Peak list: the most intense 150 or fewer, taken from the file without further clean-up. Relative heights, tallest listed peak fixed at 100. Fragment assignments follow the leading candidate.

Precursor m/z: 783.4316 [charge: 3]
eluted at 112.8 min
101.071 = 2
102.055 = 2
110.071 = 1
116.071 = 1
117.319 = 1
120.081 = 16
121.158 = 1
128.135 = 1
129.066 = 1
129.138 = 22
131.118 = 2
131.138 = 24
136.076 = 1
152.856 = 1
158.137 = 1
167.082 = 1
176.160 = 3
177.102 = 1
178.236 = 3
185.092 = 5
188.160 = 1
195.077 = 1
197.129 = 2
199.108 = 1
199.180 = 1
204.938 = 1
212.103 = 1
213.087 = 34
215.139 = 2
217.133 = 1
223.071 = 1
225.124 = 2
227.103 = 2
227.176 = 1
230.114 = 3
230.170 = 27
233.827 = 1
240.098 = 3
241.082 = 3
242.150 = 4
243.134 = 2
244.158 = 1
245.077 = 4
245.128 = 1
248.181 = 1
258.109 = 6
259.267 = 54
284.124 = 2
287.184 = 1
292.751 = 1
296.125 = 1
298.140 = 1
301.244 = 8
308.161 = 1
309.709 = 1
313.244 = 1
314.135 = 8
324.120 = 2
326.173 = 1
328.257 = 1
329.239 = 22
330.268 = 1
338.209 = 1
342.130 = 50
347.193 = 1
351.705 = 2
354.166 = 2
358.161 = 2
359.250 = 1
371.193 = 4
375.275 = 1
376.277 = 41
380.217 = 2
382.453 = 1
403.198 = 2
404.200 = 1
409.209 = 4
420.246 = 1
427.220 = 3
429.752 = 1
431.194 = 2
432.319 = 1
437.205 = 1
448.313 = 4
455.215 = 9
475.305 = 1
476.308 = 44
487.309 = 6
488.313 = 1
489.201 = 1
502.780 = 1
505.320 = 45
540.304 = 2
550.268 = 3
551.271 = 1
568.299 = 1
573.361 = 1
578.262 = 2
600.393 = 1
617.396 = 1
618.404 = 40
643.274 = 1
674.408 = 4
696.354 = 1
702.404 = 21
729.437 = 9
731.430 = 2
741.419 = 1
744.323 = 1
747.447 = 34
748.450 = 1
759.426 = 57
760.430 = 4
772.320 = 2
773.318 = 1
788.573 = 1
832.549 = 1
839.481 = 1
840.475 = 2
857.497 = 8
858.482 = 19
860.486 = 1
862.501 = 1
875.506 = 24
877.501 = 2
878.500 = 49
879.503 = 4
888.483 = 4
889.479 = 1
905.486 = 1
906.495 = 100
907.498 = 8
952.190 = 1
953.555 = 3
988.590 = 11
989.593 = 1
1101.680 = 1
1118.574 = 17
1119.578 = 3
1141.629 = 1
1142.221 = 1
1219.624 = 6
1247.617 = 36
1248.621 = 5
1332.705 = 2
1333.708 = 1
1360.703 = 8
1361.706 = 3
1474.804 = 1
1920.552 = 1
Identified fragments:
  376.277 y1
  505.320 y2
  618.404 y3
  309.709 y3 2+
  747.447 y4
  875.506 y5
  988.590 y6
  1101.680 y7
  329.239 b1
  476.308 b2
  573.361 b3
  702.404 b4
  759.426 b5
  906.495 b6
  1118.574 b8
  1247.617 b9
  1360.703 b10
  359.250 y1-NH3
  487.309 y2-H2O
  244.158 y2-H2O 2+
  600.393 y3-H2O
  729.437 y4-H2O
  857.497 y5-H2O
  858.482 y5-NH3
  741.419 b5-H2O
  301.244 a1
  448.313 a2
  674.408 a4
  731.430 a5
  878.500 a6
  1219.624 a9
  1332.705 a10
  185.092 internal-PD-CO
  199.108 internal-PE-CO
  199.180 internal-LL-CO
  213.087 internal-PD
  215.139 internal-EL-CO
  217.133 internal-FP-CO
  225.124 internal-EL-H2O
  227.103 internal-PE
  227.176 internal-LL
  230.114 internal-QE-CO
  240.098 internal-QE-H2O
  242.150 internal-LQ
  243.134 internal-EL
  245.077 internal-DE
  245.128 internal-FP
  258.109 internal-QE
  284.124 internal-PEG
  324.120 internal-PDE-H2O
  342.130 internal-PDE
  358.161 internal-DEL
  371.193 internal-LQE
  431.194 internal-FPEG
  455.215 internal-PDEL
  489.201 internal-FPDE
  568.299 internal-PDELL
  643.274 internal-PEGFPD
  696.354 internal-PDELLQ
  101.071 Q immonium
  102.055 E immonium
  120.081 F immonium
  230.170 intact tag
  128.135 reporter ion
  129.138 reporter ion
  131.138 reporter ion
  488.313 y2-H2O iso1
  748.450 y4 iso1
  760.430 b5 iso1
  879.503 a6 iso1
  907.498 b6 iso1
  989.593 y6 iso1
  1119.578 b8 iso1
  1248.621 b9 iso1
  1333.708 a10 iso1
  1361.706 b10 iso1
Best candidate: [TMT6plex]-VFPEGFPDELLQELEK[TMT6plex]
Confidence: 0.99
Chemical formula: C104[13C]8H172N20[15N]2O32
Calculated mass: 2347.2717 Da
Bond coverage: 14 of 15
Source protein: Phosphopentomutase (drm, P46353)
Species: Bacillus subtilis
Measured neutral mass: 2347.273 Da
Order not fixed by the main ion series: P7-D8

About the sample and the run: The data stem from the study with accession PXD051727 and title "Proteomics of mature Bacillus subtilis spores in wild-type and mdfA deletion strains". The material is from Bacillus subtilis PY79. Conditions of this sample: strain: PY79; material: mature spores; extract: high pH reversed-phase peptide fraction; fraction: 4. Proteins were cut into peptides with trypsin. Instrument = Orbitrap Fusion.